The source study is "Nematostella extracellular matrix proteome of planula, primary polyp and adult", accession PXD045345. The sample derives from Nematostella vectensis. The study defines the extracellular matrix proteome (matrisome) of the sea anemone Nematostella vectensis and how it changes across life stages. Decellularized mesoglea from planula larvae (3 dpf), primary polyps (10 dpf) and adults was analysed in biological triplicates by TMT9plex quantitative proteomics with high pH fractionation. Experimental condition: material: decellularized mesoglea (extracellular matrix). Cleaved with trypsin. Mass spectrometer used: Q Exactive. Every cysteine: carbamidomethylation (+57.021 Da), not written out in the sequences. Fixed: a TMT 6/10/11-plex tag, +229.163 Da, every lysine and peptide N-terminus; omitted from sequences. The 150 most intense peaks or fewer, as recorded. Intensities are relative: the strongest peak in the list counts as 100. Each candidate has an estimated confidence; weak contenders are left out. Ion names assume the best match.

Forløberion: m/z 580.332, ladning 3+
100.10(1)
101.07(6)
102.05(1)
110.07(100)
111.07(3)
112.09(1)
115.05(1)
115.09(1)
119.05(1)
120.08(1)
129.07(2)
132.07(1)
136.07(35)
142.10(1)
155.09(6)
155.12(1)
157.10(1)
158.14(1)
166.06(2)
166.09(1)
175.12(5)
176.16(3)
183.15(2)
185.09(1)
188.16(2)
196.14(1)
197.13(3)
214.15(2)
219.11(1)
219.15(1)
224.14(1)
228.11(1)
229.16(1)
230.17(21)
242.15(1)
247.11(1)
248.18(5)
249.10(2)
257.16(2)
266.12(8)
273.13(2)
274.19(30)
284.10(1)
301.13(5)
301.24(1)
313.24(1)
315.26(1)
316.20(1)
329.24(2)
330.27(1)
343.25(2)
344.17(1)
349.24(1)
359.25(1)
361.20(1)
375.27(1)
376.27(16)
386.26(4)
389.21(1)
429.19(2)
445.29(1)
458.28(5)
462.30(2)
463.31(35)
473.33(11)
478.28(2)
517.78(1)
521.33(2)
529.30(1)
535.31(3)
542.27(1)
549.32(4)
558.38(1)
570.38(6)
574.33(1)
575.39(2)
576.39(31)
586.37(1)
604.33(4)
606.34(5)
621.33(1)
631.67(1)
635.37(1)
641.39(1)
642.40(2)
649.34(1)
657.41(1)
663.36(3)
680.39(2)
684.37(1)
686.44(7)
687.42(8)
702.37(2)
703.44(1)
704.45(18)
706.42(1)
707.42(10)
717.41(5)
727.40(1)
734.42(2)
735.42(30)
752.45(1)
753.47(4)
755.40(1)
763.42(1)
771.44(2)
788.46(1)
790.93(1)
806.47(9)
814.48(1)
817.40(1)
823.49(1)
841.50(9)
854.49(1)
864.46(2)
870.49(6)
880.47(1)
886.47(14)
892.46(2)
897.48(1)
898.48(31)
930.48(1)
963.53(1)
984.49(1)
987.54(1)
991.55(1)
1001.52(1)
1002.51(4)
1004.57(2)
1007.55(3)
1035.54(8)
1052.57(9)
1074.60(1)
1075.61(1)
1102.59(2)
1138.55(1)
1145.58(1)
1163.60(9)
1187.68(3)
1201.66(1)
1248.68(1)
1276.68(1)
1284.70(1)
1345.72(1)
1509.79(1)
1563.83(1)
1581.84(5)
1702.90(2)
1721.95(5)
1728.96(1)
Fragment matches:
imm. H 110.07
imm. Y 136.07
y(2) 463.31
b(6) 898.48
y(3) 576.39
b(5) 735.42
intact tag 230.17
y(4) 704.45
y(1) 376.27
a(5) 707.42
y(5) 841.50
b(8) 1163.60
b(7) 1035.54
int HQ 266.12
y(4)-NH3 687.42
y(4)-H2O 686.44
imm. Q 101.07
a(6) 870.49
int YH 301.13
b(5)-H2O 717.41
b(4)-H2O 604.33
b(3) 535.31
imm. H M+1 111.07
a(7) 1007.55
int YH-CO 273.13
int QI-CO 214.15
int YHQ 429.19
y(6) 1004.57
b(2) 478.28
a(1) 349.24
y(2)-H2O 445.29
y(3)-H2O 558.38
y(5)-H2O 823.49
y(6)-NH3 987.54
b(9) 1276.68
int QI 242.15
b(6)-H2O 880.47
p-H2O+++ 574.33
imm. F 120.08
b(8)-H2O 1145.58
int IYHQ 542.27
y(1)-NH3 359.25
a(9) 1248.68
Match: FTGSIYHQISK (prob. 0.99)
PTMs: only the fixed ones
Elemental formula: C75[13C]8H129N17[15N]2O21
Theoretical neutral mass: 1737.9820 Da
Intensity explained: 65%
Backbone bonds with an ion: 8 of 10
From protein: Voltage-dependent anion-selective channel protein 2 (NEMVEDRAFT_v1g194326, A7SWS9)
Position in protein: 191-201
Organism: Nematostella vectensis
Neutral mass: 1737.974 Da